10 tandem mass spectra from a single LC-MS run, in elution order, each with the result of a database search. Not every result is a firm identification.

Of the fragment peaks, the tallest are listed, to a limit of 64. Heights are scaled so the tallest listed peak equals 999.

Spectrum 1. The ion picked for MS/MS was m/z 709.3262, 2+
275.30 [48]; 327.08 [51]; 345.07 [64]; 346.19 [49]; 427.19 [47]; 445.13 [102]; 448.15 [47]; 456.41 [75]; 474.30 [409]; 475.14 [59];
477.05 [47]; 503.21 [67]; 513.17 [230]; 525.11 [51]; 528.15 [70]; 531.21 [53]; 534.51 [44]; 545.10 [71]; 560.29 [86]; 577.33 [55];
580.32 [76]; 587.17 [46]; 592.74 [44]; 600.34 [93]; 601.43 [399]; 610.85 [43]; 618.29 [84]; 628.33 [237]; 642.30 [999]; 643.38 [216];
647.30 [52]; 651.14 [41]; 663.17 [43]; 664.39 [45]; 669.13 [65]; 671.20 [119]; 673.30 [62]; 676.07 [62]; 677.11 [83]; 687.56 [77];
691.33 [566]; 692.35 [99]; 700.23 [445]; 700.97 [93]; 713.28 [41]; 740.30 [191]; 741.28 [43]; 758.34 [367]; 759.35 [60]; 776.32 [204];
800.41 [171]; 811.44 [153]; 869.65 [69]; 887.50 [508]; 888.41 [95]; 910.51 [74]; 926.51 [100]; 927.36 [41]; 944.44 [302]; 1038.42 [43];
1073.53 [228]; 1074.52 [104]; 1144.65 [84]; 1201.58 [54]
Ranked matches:
  SEGAGESSAPAPTEK [0.99]
Calculated monoisotopic mass: 1416.6369 Da
Precursor error: +0.7 ppm
Species: Bacillus subtilis
Specificity: one end was not made by the enzyme
Fragment annotation: b4-18 = 327.08, b4 = 345.07, y4 = 474.30, y4 isotope = 475.14, a6 = 503.21, b6-18 = 513.17, b6 = 531.21, b7-18 = 600.34, y13(2+) = 601.43, b7 = 618.29, y6 = 642.30, y6 isotope = 643.38, precursor-18(2+) = 700.23, b9-18 = 758.34, b9-18 isotope = 759.35, b9 = 776.32, y8 = 800.41, y9 = 887.50, y9 isotope = 888.41, b11-18 = 926.51, b11-18 isotope = 927.36, b11 = 944.44, y11 = 1073.53, y11 isotope = 1074.52, y12 = 1144.65, y13 = 1201.58

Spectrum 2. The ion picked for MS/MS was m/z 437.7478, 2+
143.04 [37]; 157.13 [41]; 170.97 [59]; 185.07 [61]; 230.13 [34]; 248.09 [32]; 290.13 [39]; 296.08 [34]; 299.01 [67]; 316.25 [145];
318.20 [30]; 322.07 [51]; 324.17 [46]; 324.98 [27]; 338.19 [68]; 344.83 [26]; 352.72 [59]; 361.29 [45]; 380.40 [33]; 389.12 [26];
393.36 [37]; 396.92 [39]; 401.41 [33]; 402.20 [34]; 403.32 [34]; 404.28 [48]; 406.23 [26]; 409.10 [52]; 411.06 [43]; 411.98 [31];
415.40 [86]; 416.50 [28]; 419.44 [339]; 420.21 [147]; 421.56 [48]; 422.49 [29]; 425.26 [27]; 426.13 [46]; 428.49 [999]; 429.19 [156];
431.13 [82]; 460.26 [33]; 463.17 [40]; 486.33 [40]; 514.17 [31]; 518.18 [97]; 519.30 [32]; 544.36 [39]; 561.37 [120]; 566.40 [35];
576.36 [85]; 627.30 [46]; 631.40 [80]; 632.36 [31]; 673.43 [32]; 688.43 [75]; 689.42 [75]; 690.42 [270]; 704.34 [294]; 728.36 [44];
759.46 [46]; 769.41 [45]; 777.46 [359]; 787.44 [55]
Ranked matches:
  PSETVLTK [0.99]
Calculated monoisotopic mass: 873.4807 Da
Precursor error: +0.3 ppm
Species: Bacillus subtilis
Specificity: one end was not made by the enzyme
Fragment annotation: a2 = 157.13, b2 = 185.07, y2-18 = 230.13, y2 = 248.09, b3-18 = 296.08, y3 = 361.29, precursor-18(2+) = 428.49, y4 = 460.26, b5 = 514.17, y5-17 = 544.36, y5 = 561.37, b6 = 627.30, y6-17 = 673.43, y6 = 690.42, b7 = 728.36, y7-18 = 759.46, y7 = 777.46

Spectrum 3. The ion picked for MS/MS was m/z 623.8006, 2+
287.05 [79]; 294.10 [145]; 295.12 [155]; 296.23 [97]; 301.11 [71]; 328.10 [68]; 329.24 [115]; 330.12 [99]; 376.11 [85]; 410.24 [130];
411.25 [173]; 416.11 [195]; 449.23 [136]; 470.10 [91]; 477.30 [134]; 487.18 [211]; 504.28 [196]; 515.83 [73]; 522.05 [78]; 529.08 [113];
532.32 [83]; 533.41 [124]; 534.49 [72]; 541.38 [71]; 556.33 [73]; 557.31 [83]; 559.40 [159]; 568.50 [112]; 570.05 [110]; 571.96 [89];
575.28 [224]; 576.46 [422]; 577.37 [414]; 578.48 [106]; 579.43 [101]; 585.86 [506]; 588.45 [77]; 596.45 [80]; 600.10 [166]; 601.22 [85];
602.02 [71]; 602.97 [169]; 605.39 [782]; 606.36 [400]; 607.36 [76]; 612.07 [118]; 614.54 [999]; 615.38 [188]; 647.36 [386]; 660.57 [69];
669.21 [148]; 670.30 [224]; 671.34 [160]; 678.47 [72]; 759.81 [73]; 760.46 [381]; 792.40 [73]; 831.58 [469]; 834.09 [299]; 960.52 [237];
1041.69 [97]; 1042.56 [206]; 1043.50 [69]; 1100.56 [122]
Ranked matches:
  [+57.0215]-DNEALNSEAVK [0.60]
  D[+57.0215]NEALNSEAVK [0.10]
Fragment annotation for the leading candidate: b2 = 287.05, b3 = 416.11, b4-17 = 470.10, b4 = 487.18, y5 = 533.41, precursor-18(2+) = 614.54, y6 = 647.36, y7 = 760.46, y8 = 831.58, y9 = 960.52, b10 = 1100.56

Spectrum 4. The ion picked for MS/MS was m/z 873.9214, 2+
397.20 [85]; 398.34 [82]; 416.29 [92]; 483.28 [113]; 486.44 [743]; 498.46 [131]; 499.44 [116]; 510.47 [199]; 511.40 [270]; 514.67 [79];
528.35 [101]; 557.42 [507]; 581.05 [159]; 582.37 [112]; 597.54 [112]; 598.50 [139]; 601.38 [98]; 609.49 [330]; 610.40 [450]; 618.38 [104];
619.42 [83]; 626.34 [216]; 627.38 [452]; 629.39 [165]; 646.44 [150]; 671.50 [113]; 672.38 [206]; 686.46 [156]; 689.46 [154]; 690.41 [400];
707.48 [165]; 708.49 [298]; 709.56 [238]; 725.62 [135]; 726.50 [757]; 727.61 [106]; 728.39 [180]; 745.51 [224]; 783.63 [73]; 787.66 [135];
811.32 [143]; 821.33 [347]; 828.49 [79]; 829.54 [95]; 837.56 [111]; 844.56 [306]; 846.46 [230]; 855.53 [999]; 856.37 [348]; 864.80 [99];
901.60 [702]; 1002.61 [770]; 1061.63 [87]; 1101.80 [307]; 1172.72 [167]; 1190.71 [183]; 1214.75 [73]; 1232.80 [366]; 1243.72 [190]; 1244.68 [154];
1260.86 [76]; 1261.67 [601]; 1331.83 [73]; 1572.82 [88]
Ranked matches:
  [+57.0215]-GDADVMVTGGTEAPLTR [0.30]
  GDAD[+57.0215]VMVTGGTEAPLTR [0.15]
  GD[+57.0215]ADVMVTGGTEAPLTR [0.15]
Fragment annotation for the leading candidate: b4 = 416.29, y4 = 486.44, y5 = 557.42, a6 = 618.38, b6-17 = 629.39, b6 = 646.44, y6 = 686.46, b7 = 745.51, y7 = 787.66, b8-18 = 828.49, y8 = 844.56, b8 = 846.46, y9 = 901.60, y10 = 1002.61, b11 = 1061.63, y11 = 1101.80, b12 = 1190.71, y12-18 = 1214.75, y12 = 1232.80, b13-18 = 1243.72, b13-18 isotope = 1244.68, b13 = 1261.67, y13 = 1331.83, b16 = 1572.82

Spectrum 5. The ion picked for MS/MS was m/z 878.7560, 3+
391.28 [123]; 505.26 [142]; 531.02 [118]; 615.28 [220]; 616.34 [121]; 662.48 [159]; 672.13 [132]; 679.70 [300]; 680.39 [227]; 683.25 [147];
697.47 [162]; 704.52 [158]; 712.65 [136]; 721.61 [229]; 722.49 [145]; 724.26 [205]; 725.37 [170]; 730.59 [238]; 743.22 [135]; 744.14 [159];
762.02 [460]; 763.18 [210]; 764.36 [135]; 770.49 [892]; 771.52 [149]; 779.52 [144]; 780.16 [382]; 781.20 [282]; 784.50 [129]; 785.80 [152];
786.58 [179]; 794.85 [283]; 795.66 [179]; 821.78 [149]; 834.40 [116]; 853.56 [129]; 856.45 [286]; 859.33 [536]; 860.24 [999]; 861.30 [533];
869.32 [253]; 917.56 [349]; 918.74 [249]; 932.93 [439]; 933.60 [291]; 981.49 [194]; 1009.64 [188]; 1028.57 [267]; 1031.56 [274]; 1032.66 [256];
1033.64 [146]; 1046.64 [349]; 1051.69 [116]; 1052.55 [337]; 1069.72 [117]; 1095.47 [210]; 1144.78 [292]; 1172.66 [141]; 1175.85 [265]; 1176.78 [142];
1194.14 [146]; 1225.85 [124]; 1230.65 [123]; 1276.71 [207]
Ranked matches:
  [+26.0157]-HYYPHGVEYGETEEFPVQVVTK [0.80]
Fragment annotation: b6(2+) = 391.28, b8(2+) = 505.26, b10(2+) = 615.28, b5 = 724.26, b12(2+) or b18(3+) = 730.59, y7 = 770.49, y7 isotope = 771.52, b13(2+) = 794.85, b14(2+) = 859.33, y8 = 917.56, y8 isotope = 918.74, b15(2+) = 932.93, b16(2+) or a8 = 981.49, y9-18 = 1028.57, y9 = 1046.64, b18(2+) = 1095.47, b19(2+) = 1144.78, b9 = 1172.66, b20(2+) = 1194.14, y11 = 1276.71

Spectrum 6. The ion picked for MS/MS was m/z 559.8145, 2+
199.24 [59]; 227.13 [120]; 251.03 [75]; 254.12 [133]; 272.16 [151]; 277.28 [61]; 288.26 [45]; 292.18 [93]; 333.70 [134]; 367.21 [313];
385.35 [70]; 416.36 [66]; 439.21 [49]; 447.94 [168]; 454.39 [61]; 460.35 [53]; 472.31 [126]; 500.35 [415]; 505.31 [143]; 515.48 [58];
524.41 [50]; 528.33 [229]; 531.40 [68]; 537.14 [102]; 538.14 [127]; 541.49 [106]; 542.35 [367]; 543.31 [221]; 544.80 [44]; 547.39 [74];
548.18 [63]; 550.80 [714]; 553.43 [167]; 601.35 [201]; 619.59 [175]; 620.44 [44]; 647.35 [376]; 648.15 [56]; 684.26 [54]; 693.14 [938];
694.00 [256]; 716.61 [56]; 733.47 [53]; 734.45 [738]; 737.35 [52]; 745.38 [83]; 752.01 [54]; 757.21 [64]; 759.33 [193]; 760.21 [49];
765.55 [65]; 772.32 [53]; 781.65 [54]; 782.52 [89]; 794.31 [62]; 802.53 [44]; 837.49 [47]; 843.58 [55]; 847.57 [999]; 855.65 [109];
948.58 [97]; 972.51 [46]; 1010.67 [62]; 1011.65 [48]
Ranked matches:
  [+57.0215]-LTLSFPEVR [0.85]
Calculated monoisotopic mass: 1117.6132 Da
Precursor error: +1.2 ppm
Species: Bacillus subtilis
Fragment annotation: b2-18 = 254.12, b2 = 272.16, b3-18 = 367.21, b3 = 385.35, b4-18 = 454.39, b4 = 472.31, y4 = 500.35, precursor-18(2+) = 550.80, b5-18 = 601.35, y5 = 647.35, y6 = 734.45, y7 = 847.57, y8 = 948.58

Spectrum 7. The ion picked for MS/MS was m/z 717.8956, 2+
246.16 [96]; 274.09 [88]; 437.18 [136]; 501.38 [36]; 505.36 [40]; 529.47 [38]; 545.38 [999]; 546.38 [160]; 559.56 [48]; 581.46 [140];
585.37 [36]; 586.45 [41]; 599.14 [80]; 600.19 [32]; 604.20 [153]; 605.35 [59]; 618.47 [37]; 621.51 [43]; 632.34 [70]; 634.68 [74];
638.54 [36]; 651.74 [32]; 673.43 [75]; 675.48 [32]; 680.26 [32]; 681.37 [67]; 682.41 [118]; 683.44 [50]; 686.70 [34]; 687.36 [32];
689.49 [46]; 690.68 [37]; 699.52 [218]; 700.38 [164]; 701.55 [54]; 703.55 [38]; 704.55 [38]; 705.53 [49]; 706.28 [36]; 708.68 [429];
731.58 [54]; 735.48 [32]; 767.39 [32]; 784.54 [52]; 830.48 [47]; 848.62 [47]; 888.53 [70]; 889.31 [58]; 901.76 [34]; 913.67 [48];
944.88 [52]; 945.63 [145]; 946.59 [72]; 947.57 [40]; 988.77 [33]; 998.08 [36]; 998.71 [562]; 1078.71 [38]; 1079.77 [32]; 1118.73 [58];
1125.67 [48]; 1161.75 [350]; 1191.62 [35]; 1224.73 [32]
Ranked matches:
  C[+57.0215]IYPAVVLFGAPK [0.99]
Calculated monoisotopic mass: 1433.7741 Da
Precursor error: +1.8 ppm
Species: Bacillus subtilis
Specificity: one end was not made by the enzyme
Fragment annotation: a2 = 246.16, b2 = 274.09, b3 = 437.18, y5-18 = 501.38, y11(2+) = 581.46, y6 = 632.34, precursor-18(2+) = 708.68, y7 = 731.58, y8 = 830.48, a8 = 888.53, y10 = 998.71, y11 = 1161.75, b11 = 1191.62

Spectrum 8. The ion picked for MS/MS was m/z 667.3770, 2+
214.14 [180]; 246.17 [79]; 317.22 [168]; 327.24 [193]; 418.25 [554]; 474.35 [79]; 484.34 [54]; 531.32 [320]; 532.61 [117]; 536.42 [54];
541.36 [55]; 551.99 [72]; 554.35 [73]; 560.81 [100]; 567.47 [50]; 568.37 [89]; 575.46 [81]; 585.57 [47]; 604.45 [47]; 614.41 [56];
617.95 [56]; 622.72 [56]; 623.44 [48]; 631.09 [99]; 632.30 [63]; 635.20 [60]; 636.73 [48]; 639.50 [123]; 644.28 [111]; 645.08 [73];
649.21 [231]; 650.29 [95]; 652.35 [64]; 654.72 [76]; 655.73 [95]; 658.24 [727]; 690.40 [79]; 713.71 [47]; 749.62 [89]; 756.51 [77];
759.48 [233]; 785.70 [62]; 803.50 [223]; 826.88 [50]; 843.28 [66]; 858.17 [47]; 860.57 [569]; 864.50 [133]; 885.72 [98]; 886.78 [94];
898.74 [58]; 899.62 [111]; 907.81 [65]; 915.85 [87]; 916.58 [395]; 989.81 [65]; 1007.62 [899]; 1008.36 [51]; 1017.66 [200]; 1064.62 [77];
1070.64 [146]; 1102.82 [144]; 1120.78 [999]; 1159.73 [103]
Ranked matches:
  [+57.0215]-GVIFTDILTAAR [0.70]
Fragment annotation: b2 = 214.14, y2 = 246.17, y3 = 317.22, b3 = 327.24, y4 = 418.25, b4 = 474.35, y5 = 531.32, y10(2+) = 560.81, b5 = 575.46, precursor-18(2+) = 658.24, b6 = 690.40, y7 = 759.48, b7 = 803.50, y8 = 860.57, b8 = 916.58, y9 = 1007.62, b9 = 1017.66, b10-18 = 1070.64, y10 = 1120.78, b11 = 1159.73

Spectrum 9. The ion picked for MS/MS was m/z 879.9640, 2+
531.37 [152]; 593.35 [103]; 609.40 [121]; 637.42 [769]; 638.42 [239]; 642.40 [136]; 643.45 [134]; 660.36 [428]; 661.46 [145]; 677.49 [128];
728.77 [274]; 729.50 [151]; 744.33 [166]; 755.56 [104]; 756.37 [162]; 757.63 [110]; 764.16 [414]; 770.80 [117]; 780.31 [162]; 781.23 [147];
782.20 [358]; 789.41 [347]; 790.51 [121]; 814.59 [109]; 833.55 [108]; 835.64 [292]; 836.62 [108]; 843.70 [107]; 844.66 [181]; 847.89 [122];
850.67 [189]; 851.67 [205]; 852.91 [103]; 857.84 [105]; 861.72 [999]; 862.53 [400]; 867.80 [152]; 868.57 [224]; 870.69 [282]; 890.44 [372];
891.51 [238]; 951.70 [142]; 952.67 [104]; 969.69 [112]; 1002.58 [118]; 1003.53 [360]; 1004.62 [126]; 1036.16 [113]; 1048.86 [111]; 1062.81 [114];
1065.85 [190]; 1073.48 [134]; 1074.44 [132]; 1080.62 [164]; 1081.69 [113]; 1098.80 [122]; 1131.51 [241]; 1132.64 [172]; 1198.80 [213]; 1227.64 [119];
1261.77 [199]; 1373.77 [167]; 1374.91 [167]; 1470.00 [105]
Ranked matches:
  TVAILEQLTEEQLDR at M+1 [0.90]
Calculated monoisotopic mass: 1756.9207 Da
Species: Bacillus subtilis
Fragment annotation: y4 = 531.37, b6-18 = 609.40, y5 = 660.36, y5 isotope = 661.46, b7 = 755.56, y6 = 789.41, y6 isotope = 790.51, b8 = 868.57, precursor-18(2+) = 870.69, y7 = 890.44, y7 isotope = 891.51, b9 = 969.69, y8 = 1003.53, y8 isotope = 1004.62, b10-18 = 1080.62, b10-18 isotope = 1081.69, y9 = 1131.51, y9 isotope = 1132.64, b11 = 1227.64, y11 = 1373.77, y11 isotope = 1374.91

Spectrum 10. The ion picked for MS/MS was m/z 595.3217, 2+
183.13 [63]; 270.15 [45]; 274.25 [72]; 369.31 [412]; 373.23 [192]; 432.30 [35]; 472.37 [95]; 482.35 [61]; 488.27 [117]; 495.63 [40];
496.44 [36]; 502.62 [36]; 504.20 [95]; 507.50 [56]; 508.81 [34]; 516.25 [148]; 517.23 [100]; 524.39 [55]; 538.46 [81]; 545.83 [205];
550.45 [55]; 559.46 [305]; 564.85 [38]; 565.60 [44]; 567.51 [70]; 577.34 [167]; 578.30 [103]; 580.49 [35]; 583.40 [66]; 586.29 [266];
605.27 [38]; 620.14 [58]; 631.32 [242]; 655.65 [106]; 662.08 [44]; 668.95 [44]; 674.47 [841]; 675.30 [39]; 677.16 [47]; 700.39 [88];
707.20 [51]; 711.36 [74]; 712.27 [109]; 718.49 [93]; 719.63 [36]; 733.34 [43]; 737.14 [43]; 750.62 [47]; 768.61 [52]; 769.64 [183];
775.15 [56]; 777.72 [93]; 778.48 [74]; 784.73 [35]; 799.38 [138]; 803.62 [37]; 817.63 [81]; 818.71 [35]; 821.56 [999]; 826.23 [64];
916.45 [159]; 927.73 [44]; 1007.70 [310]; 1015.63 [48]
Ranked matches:
  [+26.0157]-VGWFDSVVVR [0.85]
Calculated monoisotopic mass: 1188.6291 Da
Precursor error: -0.2 ppm
Species: Bacillus subtilis
Fragment annotation: b2 = 183.13, y2 = 274.25, b3 = 369.31, y3 = 373.23, y4 = 472.37, a4 = 488.27, y8(2+) = 504.20, b4 = 516.25, y5 = 559.46, precursor-18(2+) = 586.29, b5 = 631.32, y6 = 674.47, y6 isotope = 675.30, b6-18 = 700.39, b6 = 718.49, b6 isotope = 719.63, b7-18 = 799.38, y7-18 = 803.62, b7 = 817.63, b7 isotope = 818.71, y7 = 821.56, b8 = 916.45, y8 = 1007.70, b9 = 1015.63

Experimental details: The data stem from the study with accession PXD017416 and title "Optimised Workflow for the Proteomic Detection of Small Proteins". The origin of the sample is Bacillus subtilis subsp. subtilis str. 168. Experimental condition: strain: 168 trp+; material: cells; extract: trypsin digest; method: LTQ Orbitrap Elite, CID. Peptides were generated by digestion with trypsin. Fragmentation mode: CID. The fragment scans are low resolution (about ±0.5 m/z).